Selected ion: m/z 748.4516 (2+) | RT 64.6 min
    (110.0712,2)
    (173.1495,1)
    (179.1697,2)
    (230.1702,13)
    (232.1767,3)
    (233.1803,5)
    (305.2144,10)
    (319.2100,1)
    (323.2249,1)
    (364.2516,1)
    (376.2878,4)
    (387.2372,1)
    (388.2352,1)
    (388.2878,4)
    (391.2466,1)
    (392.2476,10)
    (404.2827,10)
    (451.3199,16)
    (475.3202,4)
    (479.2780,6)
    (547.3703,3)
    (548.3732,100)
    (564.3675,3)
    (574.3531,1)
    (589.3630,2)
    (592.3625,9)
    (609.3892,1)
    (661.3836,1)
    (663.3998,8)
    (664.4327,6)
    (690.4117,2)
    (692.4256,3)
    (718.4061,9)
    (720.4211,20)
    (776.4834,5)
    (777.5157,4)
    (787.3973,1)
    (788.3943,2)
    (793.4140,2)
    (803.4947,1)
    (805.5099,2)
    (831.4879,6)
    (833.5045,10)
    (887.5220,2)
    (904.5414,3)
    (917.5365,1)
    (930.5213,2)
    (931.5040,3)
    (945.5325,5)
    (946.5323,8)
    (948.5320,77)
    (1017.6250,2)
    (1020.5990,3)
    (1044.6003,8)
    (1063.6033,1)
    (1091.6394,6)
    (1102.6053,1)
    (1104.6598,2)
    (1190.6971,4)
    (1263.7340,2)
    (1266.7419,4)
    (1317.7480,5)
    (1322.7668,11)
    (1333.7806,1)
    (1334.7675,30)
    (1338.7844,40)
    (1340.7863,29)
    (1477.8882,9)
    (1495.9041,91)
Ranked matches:
  (+304.21)-SSLQLDPK(+304.21) - 99%
Calculated monoisotopic mass: 1494.8903 Da
Share of listed intensity explained: 59%
Bonds covered: 7 of 7
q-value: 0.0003
Residues the ladder does not order: none
Fragment assignments: 451.3199 is y1, 548.3732 is y2, 663.3998 is y3, 776.4834 is y4, 904.5414 is y5, 1017.6250 is y6, 1104.6598 is y7, 392.2476 is b1, 479.2780 is b2, 592.3625 is b3, 720.4211 is b4, 833.5045 is b5, 948.5320 is b6, 887.5220 is y5-NH3, 574.3531 is b3-H2O, 930.5213 is b6-H2O, 931.5040 is b6-NH3, 364.2516 is a1, 564.3675 is a3, 692.4256 is a4, 805.5099 is a5, 1495.9041 is precursor, 305.2144 is cleaved tag

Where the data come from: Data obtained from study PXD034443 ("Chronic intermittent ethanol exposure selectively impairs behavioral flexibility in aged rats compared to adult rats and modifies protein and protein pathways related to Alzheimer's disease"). The sample was obtained from Rattus norvegicus. The sample: material: hippocampus; time: young adult (8 weeks old at start); tmt mix: ethanol gavage and water gavage rats; fraction: 5. Cleavage enzyme: trypsin. Note that the instrument was Q Exactive HF.